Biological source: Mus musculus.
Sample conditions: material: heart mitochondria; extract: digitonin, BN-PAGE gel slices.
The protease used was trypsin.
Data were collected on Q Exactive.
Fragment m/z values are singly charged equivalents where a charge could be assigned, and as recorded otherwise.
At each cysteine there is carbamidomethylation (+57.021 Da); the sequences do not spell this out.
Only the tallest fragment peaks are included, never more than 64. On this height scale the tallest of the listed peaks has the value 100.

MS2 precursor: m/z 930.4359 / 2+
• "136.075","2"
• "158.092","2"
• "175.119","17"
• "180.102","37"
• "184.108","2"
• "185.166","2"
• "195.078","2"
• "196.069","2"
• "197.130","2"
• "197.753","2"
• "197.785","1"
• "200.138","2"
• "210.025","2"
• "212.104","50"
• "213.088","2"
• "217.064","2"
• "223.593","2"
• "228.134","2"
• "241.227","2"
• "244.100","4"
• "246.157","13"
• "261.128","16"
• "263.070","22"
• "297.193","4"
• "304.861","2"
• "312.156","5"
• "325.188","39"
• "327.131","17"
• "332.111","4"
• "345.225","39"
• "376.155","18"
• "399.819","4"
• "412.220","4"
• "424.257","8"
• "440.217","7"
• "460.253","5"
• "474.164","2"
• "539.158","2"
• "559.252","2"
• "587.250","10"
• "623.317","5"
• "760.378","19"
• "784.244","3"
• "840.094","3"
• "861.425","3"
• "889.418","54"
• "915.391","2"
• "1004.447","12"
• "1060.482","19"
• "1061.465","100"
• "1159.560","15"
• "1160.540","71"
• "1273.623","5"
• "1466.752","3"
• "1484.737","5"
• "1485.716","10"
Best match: IM[Oxidation]DPNIVGN[Deamidated]EHYDVAR 99%
PTMs: oxidation on M2 and deamidation on N9; Elemental formula: C79H122N22O28S; Precursor mass error: +2.8 ppm; Bond coverage: 13 of 15; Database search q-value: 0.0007; Source protein: ATP synthase F(1) complex catalytic subunit beta, mitochondrial (Atp5f1b, P56480); Location: 407-422; Residues whose order the peaks leave open: I1-M2, P4-N5
Fragment ions:
• "136.075","2" <imm Y>
• "158.092","2" <y1-NH3>
• "175.119","17" <y1>
• "180.102","37" <?>
• "184.108","2" <internal-PN-CO>
• "185.166","2" <?>
• "195.078","2" <?>
• "196.069","2" <?>
• "197.130","2" <b2-CH4SO>
• "197.753","2" <?>
• "197.785","1" <?>
• "200.138","2" <internal-NI-CO>
• "210.025","2" <?>
• "212.104","50" <internal-PN>
• "213.088","2" <internal-DP>
• "217.064","2" <?>
• "223.593","2" <?>
• "228.134","2" <internal-NI>
• "241.227","2" <?>
• "244.100","4" <?>
• "246.157","13" <y2>
• "261.128","16" <b2>
• "263.070","22" <internal-M[Oxidation]D>
• "297.193","4" <?>
• "304.861","2" <?>
• "312.156","5" <b3-CH4SO>
• "325.188","39" <internal-PNI>
• "327.131","17" <internal-DPN>
• "332.111","4" <?>
• "345.225","39" <y3>
• "376.155","18" <b3>
• "399.819","4" <?>
• "412.220","4" <?>
• "424.257","8" <internal-PNIV>
• "440.217","7" <internal-DPNI>
• "460.253","5" <y4>
• "474.164","2" <internal-M[Oxidation]DPN>
• "539.158","2" <?>
• "559.252","2" <a5>
• "587.250","10" <b5>
• "623.317","5" <y5>
• "760.378","19" <y6>
• "784.244","3" <?>
• "840.094","3" <?>
• "861.425","3" <?>
• "889.418","54" <y7>
• "915.391","2" <?>
• "1004.447","12" <y8>
• "1060.482","19" <?>
• "1061.465","100" <y9>
• "1159.560","15" <?>
• "1160.540","71" <y10>
• "1273.623","5" <y11>
• "1466.752","3" <?>
• "1484.737","5" <?>
• "1485.716","10" <?>